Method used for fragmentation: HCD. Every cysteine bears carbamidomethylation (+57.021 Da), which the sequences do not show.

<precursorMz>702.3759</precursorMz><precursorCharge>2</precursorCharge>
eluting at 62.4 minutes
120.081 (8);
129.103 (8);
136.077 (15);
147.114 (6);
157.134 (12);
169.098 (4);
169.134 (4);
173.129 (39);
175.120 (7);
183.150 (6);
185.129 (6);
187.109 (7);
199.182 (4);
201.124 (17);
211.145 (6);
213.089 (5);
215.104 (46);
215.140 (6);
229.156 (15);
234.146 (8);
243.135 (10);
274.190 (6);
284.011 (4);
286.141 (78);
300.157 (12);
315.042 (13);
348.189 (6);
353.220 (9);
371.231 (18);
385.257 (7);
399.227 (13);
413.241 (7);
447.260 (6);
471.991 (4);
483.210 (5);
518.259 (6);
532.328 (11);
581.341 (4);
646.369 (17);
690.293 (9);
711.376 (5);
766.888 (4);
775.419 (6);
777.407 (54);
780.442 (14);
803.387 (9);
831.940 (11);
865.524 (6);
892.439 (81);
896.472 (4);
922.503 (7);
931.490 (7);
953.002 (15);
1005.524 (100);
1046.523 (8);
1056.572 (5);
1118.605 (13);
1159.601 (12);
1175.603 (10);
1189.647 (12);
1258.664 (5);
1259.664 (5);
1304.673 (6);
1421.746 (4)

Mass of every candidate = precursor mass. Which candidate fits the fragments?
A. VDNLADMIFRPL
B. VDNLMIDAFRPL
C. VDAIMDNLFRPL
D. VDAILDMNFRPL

VDAILDMNFRPL (D). b and y ion matches: 7 for A, 7 for B, 11 for C and 14 for D.

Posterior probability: 99%
Marked peaks: 120.081 (immonium F), 157.134 (internal-AI-CO), 185.129 (internal-AI), 187.109 (a2), 211.145 (y2-H2O), 215.104 (b2), 229.156 (y2), 286.141 (b3), 300.157 (internal-DAI), 371.231 (a4), 385.257 (y3), 399.227 (b4), 413.241 (internal-DAIL), 532.328 (y4), 646.369 (y5), 777.407 (y6), 892.439 (y7), 1005.524 (y8), 1118.605 (y9), 1175.603 (b10), 1189.647 (y10), 1304.673 (y11)